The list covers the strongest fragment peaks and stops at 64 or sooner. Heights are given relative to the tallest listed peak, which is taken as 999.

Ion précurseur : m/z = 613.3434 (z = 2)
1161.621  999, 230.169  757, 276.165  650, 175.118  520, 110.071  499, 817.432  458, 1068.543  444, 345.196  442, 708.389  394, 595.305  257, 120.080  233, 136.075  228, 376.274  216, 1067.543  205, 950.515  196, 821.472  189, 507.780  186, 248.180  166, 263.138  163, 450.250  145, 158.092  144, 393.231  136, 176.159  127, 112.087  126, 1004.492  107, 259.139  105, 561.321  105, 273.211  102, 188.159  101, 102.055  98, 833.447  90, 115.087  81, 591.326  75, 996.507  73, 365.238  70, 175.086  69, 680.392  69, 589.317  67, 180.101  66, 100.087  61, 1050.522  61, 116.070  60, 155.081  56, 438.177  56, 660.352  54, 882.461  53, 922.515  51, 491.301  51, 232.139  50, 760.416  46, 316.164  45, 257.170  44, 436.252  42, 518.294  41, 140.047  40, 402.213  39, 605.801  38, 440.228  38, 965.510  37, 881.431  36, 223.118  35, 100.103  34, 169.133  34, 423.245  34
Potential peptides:
1. (+229.16)-YW(+15.99)LIETR (fairly confident)
Mods: a TMT 6/10/11-plex tag on the N-terminus and oxidation on W2 | Monoisotopic mass: 1224.6706 Da | Error: +1.4 ppm | Cleavages seen: 6 of 6 | Neutral mass: 1224.672 Da
Assignments:
1161.621  999 "n/a", 230.169  757 "tag ion", 276.165  650 "y2+", 175.118  520 "y1+", 110.071  499 "n/a", 817.432  458 "n/a", 1068.543  444 "n/a", 345.196  442 "n/a", 708.389  394 "b3+", 595.305  257 "b2+", 120.080  233 "n/a", 136.075  228 "imm(Y)", 376.274  216 "n/a", 1067.543  205 "n/a", 950.515  196 "b5+", 821.472  189 "b4+", 507.780  186 "n/a", 248.180  166 "n/a", 263.138  163 "n/a", 450.250  145 "n/a", 158.092  144 "y1-NH3+", 393.231  136 "b1+", 176.159  127 "n/a", 112.087  126 "imm(R-NH3)", 1004.492  107 "n/a", 259.139  105 "y2-NH3+", 561.321  105 "n/a", 273.211  102 "n/a", 188.159  101 "n/a", 102.055  98 "imm(E)", 833.447  90 "y6+", 115.087  81 "n/a", 591.326  75 "n/a", 996.507  73 "n/a", 365.238  70 "a1+", 175.086  69 "n/a", 680.392  69 "a3+", 589.317  67 "n/a", 180.101  66 "n/a", 100.087  61 "n/a", 1050.522  61 "n/a", 116.070  60 "n/a", 155.081  56 "n/a", 438.177  56 "n/a", 660.352  54 "n/a", 882.461  53 "n/a", 922.515  51 "a5+", 491.301  51 "n/a", 232.139  50 "n/a", 760.416  46 "n/a", 316.164  45 "n/a", 257.170  44 "n/a", 436.252  42 "n/a", 518.294  41 "y4+", 140.047  40 "n/a", 402.213  39 "n/a", 605.801  38 "n/a", 440.228  38 "n/a", 965.510  37 "n/a", 881.431  36 "n/a", 223.118  35 "n/a", 100.103  34 "n/a", 169.133  34 "n/a", 423.245  34 "n/a"

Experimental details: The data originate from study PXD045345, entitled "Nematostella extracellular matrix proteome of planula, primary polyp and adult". In terms of species, the sample is from Nematostella vectensis. Experimental condition: material: decellularized mesoglea (extracellular matrix). For digestion, trypsin was used. The spectra were recorded on Q Exactive.